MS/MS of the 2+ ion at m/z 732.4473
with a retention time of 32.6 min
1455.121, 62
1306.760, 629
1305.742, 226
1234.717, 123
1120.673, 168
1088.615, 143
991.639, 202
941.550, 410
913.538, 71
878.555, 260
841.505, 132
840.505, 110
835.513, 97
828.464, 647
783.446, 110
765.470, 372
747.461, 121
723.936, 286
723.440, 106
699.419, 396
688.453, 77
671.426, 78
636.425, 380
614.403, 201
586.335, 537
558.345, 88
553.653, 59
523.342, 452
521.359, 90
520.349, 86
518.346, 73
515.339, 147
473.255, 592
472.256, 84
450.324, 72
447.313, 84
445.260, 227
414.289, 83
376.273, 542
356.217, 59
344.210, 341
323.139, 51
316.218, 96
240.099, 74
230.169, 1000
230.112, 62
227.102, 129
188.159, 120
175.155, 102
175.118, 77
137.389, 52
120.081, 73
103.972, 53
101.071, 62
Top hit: [TMT6plex]-NELLEIFK[TMT6plex] 0.99
Modified residues: a TMT 6/10/11-plex tag on the N-terminus and a TMT 6/10/11-plex tag on K8
Precursor error: -0.0 ppm
Matched intensity: 69%
Cleavages seen: 7 of 7
Source protein: Large subunit GTPase 1 homolog (LSG1, Q5ZJD3)
Protein positions: 362-369
Assigned peaks:
ion	m/z
cleaved tag	230.17
b5	828.46
b2	473.26
y1	376.27
b3	586.34
y2	523.34
b6	941.55
b4	699.42
y3	636.43
y4	765.47
b1	344.21
p-NH3 2+	723.94
y5	878.56
a2	445.26
y6	991.64
y7	1120.67
b7	1088.62
y4-H2O	747.46
p-H2O 2+	723.44
a1	316.22
a3	558.35
a4	671.43
immonium F	120.08
internal-ELL	356.22

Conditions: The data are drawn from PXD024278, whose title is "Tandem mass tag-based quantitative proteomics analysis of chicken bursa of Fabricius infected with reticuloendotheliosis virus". The sample was sourced from Gallus gallus. Sample details: strain: specific-pathogen-free chicken; material: bursa of Fabricius; fraction: 5. Proteolysis: trypsin. Fragment spectra were generated by HCD and measured on Q Exactive Plus.